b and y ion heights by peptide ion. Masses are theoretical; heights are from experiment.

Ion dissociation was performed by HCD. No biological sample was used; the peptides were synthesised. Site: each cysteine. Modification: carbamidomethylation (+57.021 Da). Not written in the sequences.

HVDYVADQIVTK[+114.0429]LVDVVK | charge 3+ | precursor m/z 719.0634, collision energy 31
147.113 : 44.0 (y1)
173.128 : 90.0 (y3(2+))
237.135 : 33.0 (b2)
246.181 : 20.0 (y2)
345.250 : 11.0 (y3)
400.682 : 23.0 (b7(2+))
457.787 : 9.0 (y7(2+))
460.277 : 26.0 (y4)
464.712 : 20.0 (b8(2+))
508.311 : 33.0 (y8(2+))
515.225 : 18.0 (b4)
521.254 : 11.0 (b9(2+))
557.845 : 24.0 (y9(2+))
559.345 : 21.0 (y5)
614.293 : 57.0 (b5)
672.429 : 32.0 (y6)
685.330 : 43.0 (b6)
742.381 : 9.0 (b12(2+))
771.448 : 14.0 (y13(2+))
800.357 : 37.0 (b7)
914.567 : 26.0 (y7)
928.416 : 99.0 (b8)
955.505 : 11.0 (b16(2+))
1015.615 : 100.0 (y8)
1041.500 : 61.0 (b9)
1114.683 : 75.0 (y9)
1140.568 : 25.0 (b10)

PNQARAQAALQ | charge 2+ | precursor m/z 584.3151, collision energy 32
147.076 : 100.0 (y1)
212.103 : 20.0 (b2)
260.160 : 40.0 (y2)
319.672 : 2.0 (b6(2+))
331.198 : 2.0 (y3)
340.162 : 7.0 (b3)
383.701 : 24.0 (b7(2+))
411.199 : 6.0 (b4)
419.220 : 52.0 (b8(2+))
454.738 : 57.0 (b9(2+))
511.281 : 6.0 (b10(2+))
567.300 : 8.0 (b5)
638.337 : 5.0 (b6)
757.432 : 5.0 (y7)
766.395 : 16.0 (b7)
828.469 : 11.0 (y8)
837.433 : 23.0 (b8)
908.470 : 84.0 (b9)
956.527 : 17.0 (y9)
1021.554 : 47.0 (b10)
1070.570 : 15.0 (y10)

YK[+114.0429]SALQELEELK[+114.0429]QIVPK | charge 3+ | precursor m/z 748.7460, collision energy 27
136.074 : 3.0 (imm(Y))
147.113 : 5.0 (y1)
244.166 : 100.0 (y2)
343.234 : 20.0 (y3)
403.214 : 5.0 (b6(2+))
406.208 : 12.0 (b2)
413.761 : 2.0 (y6(2+))
456.318 : 4.0 (y4)
467.735 : 11.0 (b7(2+))
470.303 : 4.0 (y7(2+))
493.241 : 4.0 (b3)
524.277 : 4.0 (b8(2+))
534.824 : 3.0 (y8(2+))
564.278 : 3.0 (b4)
584.377 : 12.0 (y5)
588.798 : 5.0 (b9(2+))
599.346 : 3.0 (y9(2+))
653.320 : 5.0 (b10(2+))
655.888 : 3.0 (y10(2+))
677.362 : 12.0 (b5)
709.862 : 2.0 (b11(2+))
720.409 : 2.0 (y11(2+))
784.438 : 2.0 (y12(2+))
805.420 : 10.0 (b6)
826.515 : 18.0 (y6)
830.931 : 6.0 (b12(2+))
840.980 : 2.0 (y13(2+))
876.499 : 1.0 (y14(2+))
894.960 : 10.0 (b13(2+))
920.015 : 13.0 (y15(2+))
934.463 : 20.0 (b7)
939.599 : 9.0 (y7)
951.502 : 13.0 (b14(2+))
1001.036 : 29.0 (b15(2+))
1041.084 : 2.0 (y16(2+))
1047.547 : 9.0 (b8)
1049.563 : 2.0 (b16(2+))
1068.641 : 13.0 (y8)
1176.589 : 6.0 (b9)
1197.684 : 12.0 (y9)
1305.632 : 6.0 (b10)
1310.768 : 3.0 (y10)
1418.716 : 6.0 (b11)
1439.810 : 2.0 (y11)

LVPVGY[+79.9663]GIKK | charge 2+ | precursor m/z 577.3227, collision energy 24
213.160 : 5.0 (b2)
471.246 : 100.0 (y8(2+))
520.781 : 1.0 (y9(2+))
745.364 : 3.0 (y6)
941.486 : 14.0 (y8)

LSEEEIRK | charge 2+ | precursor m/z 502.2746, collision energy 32
147.113 : 6.0 (y1)
201.123 : 27.0 (b2)
303.214 : 9.0 (y2)
330.166 : 2.0 (b3)
337.695 : 3.0 (y5(2+))
402.217 : 21.0 (y6(2+))
416.298 : 20.0 (y3)
429.222 : 2.0 (b7(2+))
445.733 : 84.0 (y7(2+))
459.209 : 2.0 (b4)
545.341 : 24.0 (y4)
588.251 : 2.0 (b5)
674.383 : 48.0 (y5)
803.426 : 70.0 (y6)
857.436 : 4.0 (b7)
890.458 : 100.0 (y7)

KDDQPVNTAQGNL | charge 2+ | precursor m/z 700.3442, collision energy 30
132.102 : 11.0 (y1)
244.129 : 12.0 (b2)
246.145 : 46.0 (y2)
303.166 : 37.0 (y3)
342.172 : 3.0 (b6(2+))
359.156 : 18.0 (b3)
399.193 : 4.0 (b7(2+))
431.225 : 48.0 (y4)
449.717 : 36.0 (b8(2+))
485.235 : 31.0 (b9(2+))
487.215 : 100.0 (b4)
502.262 : 17.0 (y5)
549.265 : 16.0 (b10(2+))
577.775 : 25.0 (b11(2+))
584.267 : 8.0 (b5)
603.310 : 14.0 (y6)
634.797 : 10.0 (b12(2+))
683.336 : 97.0 (b6)
717.353 : 11.0 (y7)
797.379 : 41.0 (b7)
816.421 : 2.0 (y8)
898.427 : 33.0 (b8)
913.474 : 33.0 (y9)
969.464 : 72.0 (b9)
1097.522 : 43.0 (b10)
1154.544 : 17.0 (b11)
1268.587 : 4.0 (b12)

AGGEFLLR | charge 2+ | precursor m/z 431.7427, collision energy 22
129.066 : 37.0 (b2)
175.119 : 16.0 (y1)
186.087 : 17.0 (b3)
274.681 : 4.0 (y4(2+))
288.203 : 25.0 (y2)
315.130 : 24.0 (b4)
339.203 : 2.0 (y5(2+))
367.713 : 6.0 (y6(2+))
396.224 : 9.0 (y7(2+))
401.287 : 37.0 (y3)
462.198 : 6.0 (b5)
548.355 : 100.0 (y4)
575.282 : 5.0 (b6)
677.398 : 17.0 (y5)
688.366 : 2.0 (b7)
734.420 : 69.0 (y6)
791.441 : 65.0 (y7)